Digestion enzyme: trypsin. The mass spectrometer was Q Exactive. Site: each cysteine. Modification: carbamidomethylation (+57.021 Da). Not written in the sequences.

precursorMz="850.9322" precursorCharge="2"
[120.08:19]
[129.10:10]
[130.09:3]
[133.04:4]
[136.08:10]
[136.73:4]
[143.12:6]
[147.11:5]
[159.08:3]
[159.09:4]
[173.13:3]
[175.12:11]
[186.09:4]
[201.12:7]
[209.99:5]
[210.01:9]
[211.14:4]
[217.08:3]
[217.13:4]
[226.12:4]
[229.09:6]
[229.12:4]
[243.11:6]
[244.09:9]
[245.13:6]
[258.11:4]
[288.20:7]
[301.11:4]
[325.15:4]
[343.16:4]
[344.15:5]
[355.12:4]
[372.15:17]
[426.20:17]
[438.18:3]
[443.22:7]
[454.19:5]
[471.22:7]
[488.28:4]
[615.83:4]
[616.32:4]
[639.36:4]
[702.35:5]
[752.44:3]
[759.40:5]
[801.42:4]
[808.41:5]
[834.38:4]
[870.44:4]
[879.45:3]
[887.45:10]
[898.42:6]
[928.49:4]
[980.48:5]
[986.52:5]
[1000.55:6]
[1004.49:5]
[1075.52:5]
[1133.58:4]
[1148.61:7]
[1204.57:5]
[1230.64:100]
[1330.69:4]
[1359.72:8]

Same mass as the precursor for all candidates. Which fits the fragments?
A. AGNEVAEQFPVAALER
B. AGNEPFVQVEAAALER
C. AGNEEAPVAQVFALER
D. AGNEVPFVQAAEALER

Best fit: D
The number of matched b and y ions is 7 for A, 6 for B, 4 for C and 11 for D.

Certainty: 99%
Peak identities:
- Imm-F, 120.08
- y(1)+, 175.12
- int EV-CO, 201.12
- int PF-CO, 217.13
- int EV, 229.12
- b(3)+, 243.11
- int NE, 244.09
- int PF, 245.13
- int GNE, 301.11
- int NEV-H2O, 325.15
- int NEV, 343.16
- a(4)+, 344.15
- b(4)-NH3+, 355.12
- b(4)+, 372.15
- a(5)+, 443.22
- b(5)-NH3+, 454.19
- b(5)+, 471.22
- y(4)+, 488.28
- y(11)++, 615.83
- y(11)++ 13C, 616.32
- y(7)+, 759.40
- y(8)+, 887.45
- y(9)+, 986.52
- y(10)+, 1133.58
- y(11)+, 1230.64